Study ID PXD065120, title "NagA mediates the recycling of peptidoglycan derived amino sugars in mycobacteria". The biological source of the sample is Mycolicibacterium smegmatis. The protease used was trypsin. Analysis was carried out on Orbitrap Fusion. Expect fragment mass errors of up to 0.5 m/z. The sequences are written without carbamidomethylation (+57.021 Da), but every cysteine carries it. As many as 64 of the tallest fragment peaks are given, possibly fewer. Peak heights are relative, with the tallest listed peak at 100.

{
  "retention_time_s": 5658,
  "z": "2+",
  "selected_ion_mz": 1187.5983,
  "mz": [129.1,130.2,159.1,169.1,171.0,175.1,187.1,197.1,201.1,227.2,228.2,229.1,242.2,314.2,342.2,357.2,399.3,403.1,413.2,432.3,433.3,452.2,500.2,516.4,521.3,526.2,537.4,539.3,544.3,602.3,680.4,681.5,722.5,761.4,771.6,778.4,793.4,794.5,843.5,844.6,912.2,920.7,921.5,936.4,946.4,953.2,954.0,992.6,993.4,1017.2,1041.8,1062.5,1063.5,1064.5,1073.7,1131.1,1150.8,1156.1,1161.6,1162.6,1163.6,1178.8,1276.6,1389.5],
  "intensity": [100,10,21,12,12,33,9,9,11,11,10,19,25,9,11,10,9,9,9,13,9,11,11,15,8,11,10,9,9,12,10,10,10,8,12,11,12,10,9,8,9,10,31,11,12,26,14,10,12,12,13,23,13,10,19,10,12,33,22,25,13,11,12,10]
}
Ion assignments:
175.1	y1 +R
602.3	y6
1062.5	y10
1161.6	y11 +V
1276.6	y12 +D
1389.5	y13 +L
953.2	y18^2+
1017.2	y19^2+ +K
1073.7	y20^2+ +L
1131.1	y21^2+ +D
229.1	b2 +LD
342.2	b3 +L
399.3	y3-H2O
201.1	a2
314.2	a3
539.3	a5
1178.8	precursor-H2O^2+
159.1	imm. W
1063.5	y10 13C
Peptide: LDLKPGM(ox)TLLDVGCGWGGALER (prob. 99%)
Formula: C103H168N28O32S2; Calculated mass: 2373.1821 Da; Share of listed intensity explained: 31%; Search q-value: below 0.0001; Precursor neutral mass: 2373.182 Da